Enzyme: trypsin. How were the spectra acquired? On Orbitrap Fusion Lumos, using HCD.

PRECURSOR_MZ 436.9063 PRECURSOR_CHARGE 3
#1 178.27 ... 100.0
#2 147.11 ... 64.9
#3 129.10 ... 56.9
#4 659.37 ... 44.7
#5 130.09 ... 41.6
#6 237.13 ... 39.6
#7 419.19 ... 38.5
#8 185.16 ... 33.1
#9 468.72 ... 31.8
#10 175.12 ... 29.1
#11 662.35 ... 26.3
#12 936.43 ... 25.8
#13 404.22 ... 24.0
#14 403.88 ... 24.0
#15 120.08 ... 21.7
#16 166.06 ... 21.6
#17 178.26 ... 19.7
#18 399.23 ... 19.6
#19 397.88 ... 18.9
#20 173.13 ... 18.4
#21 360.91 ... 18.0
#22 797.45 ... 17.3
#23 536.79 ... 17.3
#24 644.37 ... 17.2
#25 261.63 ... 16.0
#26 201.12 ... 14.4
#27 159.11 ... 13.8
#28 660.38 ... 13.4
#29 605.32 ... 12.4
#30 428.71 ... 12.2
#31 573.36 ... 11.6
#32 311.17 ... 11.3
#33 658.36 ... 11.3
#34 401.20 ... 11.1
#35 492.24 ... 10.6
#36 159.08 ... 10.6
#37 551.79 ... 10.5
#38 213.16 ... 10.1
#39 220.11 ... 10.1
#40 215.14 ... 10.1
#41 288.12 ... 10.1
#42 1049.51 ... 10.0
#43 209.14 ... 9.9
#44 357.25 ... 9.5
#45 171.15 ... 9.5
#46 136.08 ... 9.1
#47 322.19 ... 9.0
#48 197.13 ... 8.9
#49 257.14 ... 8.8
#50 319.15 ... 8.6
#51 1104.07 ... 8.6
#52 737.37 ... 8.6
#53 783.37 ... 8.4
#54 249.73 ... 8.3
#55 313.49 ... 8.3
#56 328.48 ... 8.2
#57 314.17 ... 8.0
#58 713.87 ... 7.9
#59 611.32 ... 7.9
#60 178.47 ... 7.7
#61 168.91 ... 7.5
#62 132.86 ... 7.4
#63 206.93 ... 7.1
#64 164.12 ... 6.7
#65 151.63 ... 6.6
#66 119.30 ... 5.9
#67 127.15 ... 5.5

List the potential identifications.
1) VHFQHSAELIK (very strong, 99%)

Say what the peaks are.
y1+ (147.11), y1-H2O+ (129.10), y1-NH3+ (130.09), b2+ (237.13), b8++ (468.72), b8+ (936.43), y10+++ isotope (404.22), y10+++ (403.88), immonium F (120.08), y7++ (399.23), y7+ (797.45), y9++ (536.79), y10++ (605.32), y5+ (573.36), int. SAEL (401.20), int. SAE (288.12), b9+ (1049.51), a2+ (209.14), y6-NH3++ (322.19), int. AEL (314.17)